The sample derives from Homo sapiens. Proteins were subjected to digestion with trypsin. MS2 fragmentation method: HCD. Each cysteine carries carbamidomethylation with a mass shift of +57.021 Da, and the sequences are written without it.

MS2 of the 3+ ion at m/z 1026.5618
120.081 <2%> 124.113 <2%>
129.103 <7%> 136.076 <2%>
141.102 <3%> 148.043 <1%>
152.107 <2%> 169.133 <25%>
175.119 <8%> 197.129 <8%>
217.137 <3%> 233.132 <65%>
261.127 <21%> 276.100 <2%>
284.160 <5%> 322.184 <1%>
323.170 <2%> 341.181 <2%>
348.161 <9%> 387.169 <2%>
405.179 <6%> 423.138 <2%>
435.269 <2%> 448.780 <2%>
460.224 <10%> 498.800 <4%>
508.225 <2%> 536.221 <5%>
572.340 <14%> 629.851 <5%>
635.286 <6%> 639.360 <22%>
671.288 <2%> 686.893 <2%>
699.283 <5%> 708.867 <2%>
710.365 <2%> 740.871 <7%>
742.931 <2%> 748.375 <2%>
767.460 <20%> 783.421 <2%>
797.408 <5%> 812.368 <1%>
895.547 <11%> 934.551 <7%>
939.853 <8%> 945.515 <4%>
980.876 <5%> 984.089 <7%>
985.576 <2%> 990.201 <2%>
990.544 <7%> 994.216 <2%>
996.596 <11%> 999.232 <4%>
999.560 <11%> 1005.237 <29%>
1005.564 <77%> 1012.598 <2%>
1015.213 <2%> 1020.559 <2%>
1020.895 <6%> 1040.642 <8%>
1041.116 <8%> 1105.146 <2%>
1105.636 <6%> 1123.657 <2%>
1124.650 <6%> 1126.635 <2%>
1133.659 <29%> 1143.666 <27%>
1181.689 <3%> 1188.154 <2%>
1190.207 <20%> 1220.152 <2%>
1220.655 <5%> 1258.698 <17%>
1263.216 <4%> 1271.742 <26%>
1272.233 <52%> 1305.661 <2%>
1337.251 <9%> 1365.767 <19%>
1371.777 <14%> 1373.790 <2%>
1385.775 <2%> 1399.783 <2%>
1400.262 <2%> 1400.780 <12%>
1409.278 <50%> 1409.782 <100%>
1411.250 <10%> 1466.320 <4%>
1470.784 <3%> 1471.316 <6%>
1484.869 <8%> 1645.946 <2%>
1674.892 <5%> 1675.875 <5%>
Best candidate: M(ox)ISGMYLGEIVRNILIDFTKKGFLFR (0.99)
Mods: oxidation on M1
Precursor error: +1.0 ppm
Source protein: Hexokinase-1 (HK1, P19367)
Residues: 744-769
Peak annotations:
  120.081 imm(F)
  136.076 imm(Y)
  175.119 y_1
  197.129 b_2-CH4SO
  233.132 a_2
  261.127 b_2
  276.100 internal-SGM
  284.160 b_3-CH4SO
  322.184 y_2
  341.181 b_4-CH4SO
  348.161 b_3
  387.169 b_4-H2O
  405.179 b_4
  435.269 y_3
  498.800 y_8++
  508.225 a_5
  536.221 b_5
  572.340 y_9++
  629.851 y_10++
  635.286 b_6-CH4SO
  639.360 y_5
  671.288 a_6
  699.283 b_6
  740.871 b_13++
  742.931 y_12++
  748.375 b_7-CH4SO
  767.460 y_6
  797.408 b_14++
  812.368 b_7
  895.547 y_7
  934.551 y_15++
  939.853 y_24+++
  984.089 y_16++
  996.596 y_8
  1020.559 precursor-H2O+++
  1020.895 precursor-NH3+++
  1040.642 y_17++
  1105.146 y_18++
  1124.650 y_19-H2O++
  1126.635 y_9-NH3
  1133.659 y_19++
  1143.666 y_9
  1181.689 y_20-NH3++
  1190.207 y_20++
  1220.152 b_21++
  1258.698 y_10
  1263.216 y_21-NH3++
  1271.742 y_21++
  1337.251 y_22++
  1365.767 y_23++
  1371.777 y_11
  1400.262 y_24-H2O++
  1400.780 y_24-NH3++
  1409.278 y_24++
  1409.782 y_24++ iso1
  1484.869 y_12